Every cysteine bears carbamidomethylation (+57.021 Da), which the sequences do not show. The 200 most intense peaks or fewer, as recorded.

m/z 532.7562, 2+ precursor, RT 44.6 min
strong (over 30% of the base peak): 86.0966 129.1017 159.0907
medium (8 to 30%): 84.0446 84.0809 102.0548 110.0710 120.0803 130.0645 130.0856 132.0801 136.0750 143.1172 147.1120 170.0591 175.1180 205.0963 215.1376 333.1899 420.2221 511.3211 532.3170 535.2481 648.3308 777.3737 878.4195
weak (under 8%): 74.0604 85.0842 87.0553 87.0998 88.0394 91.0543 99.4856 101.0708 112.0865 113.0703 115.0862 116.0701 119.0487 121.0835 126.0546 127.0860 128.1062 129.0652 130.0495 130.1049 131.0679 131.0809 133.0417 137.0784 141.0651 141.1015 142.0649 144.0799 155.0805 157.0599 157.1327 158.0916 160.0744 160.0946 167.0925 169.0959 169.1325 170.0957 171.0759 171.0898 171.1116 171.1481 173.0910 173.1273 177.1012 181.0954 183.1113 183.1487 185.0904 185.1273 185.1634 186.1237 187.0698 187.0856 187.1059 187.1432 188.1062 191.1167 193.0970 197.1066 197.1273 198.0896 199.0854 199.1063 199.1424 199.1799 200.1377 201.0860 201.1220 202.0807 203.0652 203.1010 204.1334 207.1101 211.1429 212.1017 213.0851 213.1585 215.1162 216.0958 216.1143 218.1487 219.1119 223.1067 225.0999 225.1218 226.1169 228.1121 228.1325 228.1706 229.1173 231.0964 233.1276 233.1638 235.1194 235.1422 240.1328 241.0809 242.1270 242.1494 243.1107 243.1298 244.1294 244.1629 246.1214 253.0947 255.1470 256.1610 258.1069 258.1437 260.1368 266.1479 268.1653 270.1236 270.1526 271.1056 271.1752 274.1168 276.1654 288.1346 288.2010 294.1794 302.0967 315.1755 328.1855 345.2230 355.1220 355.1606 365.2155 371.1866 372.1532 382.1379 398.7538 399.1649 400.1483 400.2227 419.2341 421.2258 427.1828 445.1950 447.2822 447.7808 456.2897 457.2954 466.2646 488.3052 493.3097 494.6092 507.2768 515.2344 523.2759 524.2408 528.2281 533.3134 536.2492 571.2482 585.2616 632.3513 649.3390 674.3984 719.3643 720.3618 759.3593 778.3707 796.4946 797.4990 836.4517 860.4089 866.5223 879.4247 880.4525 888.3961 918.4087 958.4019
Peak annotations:
  147.1120 y1 +K
  333.1899 y2 +W
  420.2221 y3 +S
  535.2481 y4 +D
  648.3308 y5 +I
  777.3737 y6 +E
  878.4195 y7 +T
  288.1346 b2 +WT
  129.1017 y1-H2O
  130.0856 y1-NH3
  759.3593 y6-H2O
  860.4089 y7-H2O
  270.1236 b2-H2O
  399.1649 b3-H2O
  260.1368 a2
  524.2408 precursor-NH3++
  74.0604 immonium T
  84.0446 immonium E-H2O
  84.0809 immonium K-NH3
  86.0966 immonium L/I
  88.0394 immonium D
  102.0548 immonium E
  159.0907 immonium W
  85.0842 immonium K-NH3 M+1
  87.0998 immonium L/I M+1
  160.0946 immonium W M+1
  421.2258 y3 M+1
  536.2492 y4 M+1
  649.3390 y5 M+1
  778.3707 y6 M+1
  879.4247 y7 M+1
Call: WTEIDSWK
Posterior probability: 99%
Other candidates: nothing close
Modifications: none
Formula: C50H69N11O15
Calculated mass: 1063.4975 Da
Bonds covered: 7 of 7
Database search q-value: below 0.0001
Source protein: Uncharacterized protein (PTTT1_LOCUS45619, A0A8J9SH78)
Protein's organism: Phaeodactylum tricornutum
Observed mass: 1063.498 Da
Order not fixed by the main ion series: none

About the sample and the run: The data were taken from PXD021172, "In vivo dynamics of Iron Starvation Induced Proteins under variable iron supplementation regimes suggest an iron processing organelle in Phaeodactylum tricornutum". Biological source: Phaeodactylum tricornutum. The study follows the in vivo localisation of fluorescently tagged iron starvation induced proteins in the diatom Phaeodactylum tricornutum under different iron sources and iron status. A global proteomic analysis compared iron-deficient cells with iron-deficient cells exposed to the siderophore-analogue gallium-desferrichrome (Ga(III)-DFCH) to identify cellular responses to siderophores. Sample conditions: material: cells. Digestion protease: trypsin. Instrument for these spectra: Q Exactive Plus.